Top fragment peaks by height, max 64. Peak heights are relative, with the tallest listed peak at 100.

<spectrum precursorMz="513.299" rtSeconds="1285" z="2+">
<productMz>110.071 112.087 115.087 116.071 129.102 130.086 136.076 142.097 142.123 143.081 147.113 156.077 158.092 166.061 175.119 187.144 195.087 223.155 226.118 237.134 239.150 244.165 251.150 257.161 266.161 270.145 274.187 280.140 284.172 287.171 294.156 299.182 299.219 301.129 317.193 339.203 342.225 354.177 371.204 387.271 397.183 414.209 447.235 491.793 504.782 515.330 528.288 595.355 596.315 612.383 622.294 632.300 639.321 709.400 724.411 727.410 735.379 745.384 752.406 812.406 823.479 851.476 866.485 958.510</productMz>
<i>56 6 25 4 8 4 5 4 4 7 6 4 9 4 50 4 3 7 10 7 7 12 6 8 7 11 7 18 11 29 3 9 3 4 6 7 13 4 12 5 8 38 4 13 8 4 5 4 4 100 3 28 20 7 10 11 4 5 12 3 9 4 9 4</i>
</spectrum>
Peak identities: 175.119 is y(1) +R; 274.187 is y(2) +V; 387.271 is y(3) +L; 515.330 is y(4) +Q; 612.383 is y(5) +P; 727.410 is y(6) +D; 143.081 is b(1) +[Carbamyl]-V; 299.182 is b(2) +R; 414.209 is b(3) +D; 639.321 is b(5) +PQ; 752.406 is b(6) +L; 851.476 is b(7) +V; 158.092 is y(1)-NH3; 257.161 is y(2)-NH3; 595.355 is y(5)-NH3; 709.400 is y(6)-H2O; 866.485 is y(7)-NH3; 397.183 is b(3)-NH3; 622.294 is b(5)-NH3; 735.379 is b(6)-NH3; 115.087 is a(1); 724.411 is a(6); 823.479 is a(7); 504.782 is precursor-NH3^2+; 226.118 is internal PQ; 339.203 is internal PQL; 112.087 is R-NH3 immonium
Top candidate: [Carbamyl]-VRDPQLVR (firm)
PTMs: carbamylation on the N-terminus; Formula: C43H76N16O13; Matched intensity: 54%; Bonds covered: 7 of 7; Protein match: RAS guanyl-releasing protein 2 (RASGRP2, Q7LDG7); Location: 30-37; Neutral mass: 1024.583 Da

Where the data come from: The biological source of the sample is Homo sapiens. Sample details: clinical group: histologically normal; time: adult; material: CD4+ T cells; extract: basic reversed-phase peptide fractionation; method: basic reversed-phase fractionation, LTQ Orbitrap Velos; fraction: 22. The protease here was trypsin. Fragmentation = HCD.